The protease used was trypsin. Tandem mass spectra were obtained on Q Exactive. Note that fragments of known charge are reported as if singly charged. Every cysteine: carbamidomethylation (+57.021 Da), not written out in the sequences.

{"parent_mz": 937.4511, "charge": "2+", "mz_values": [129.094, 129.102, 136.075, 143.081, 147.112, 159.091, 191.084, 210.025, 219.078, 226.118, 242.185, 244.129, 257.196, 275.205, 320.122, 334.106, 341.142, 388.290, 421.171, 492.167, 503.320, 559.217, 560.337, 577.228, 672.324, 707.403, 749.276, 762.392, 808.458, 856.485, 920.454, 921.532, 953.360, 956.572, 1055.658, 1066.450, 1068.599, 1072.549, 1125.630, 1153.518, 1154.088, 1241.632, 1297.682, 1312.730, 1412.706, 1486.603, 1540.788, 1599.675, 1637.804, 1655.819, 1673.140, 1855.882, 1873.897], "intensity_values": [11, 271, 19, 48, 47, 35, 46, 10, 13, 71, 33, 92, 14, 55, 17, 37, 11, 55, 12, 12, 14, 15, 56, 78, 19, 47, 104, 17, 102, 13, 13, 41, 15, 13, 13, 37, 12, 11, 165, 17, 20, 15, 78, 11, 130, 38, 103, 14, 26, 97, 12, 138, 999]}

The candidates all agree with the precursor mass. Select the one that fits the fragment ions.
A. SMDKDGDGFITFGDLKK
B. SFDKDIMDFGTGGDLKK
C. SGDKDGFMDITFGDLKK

Answer: A (SMDKDGDGFITFGDLKK).

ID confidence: confident, 99%
Annotated peaks:
ion	m/z
y1-H2O	129.102
y1	147.112
a2	191.084
b2	219.078
internal-LK	242.185
internal-DK	244.129
y2-H2O	257.196
y2	275.205
internal-DGF	320.122
b3	334.106
y3	388.290
internal-TFGD	421.171
y4	503.320
b5-H2O	559.217
y5	560.337
b5	577.228
y6	707.403
b7	749.276
y14-NH3 2+	762.392
y7	808.458
y8	921.532
b9	953.360
b10	1066.450
y9	1068.599
y10	1125.630
y12	1297.682
y13	1412.706
b14	1486.603
y14	1540.788
b15	1599.675
y15-H2O	1637.804
y15	1655.819
parent	1873.897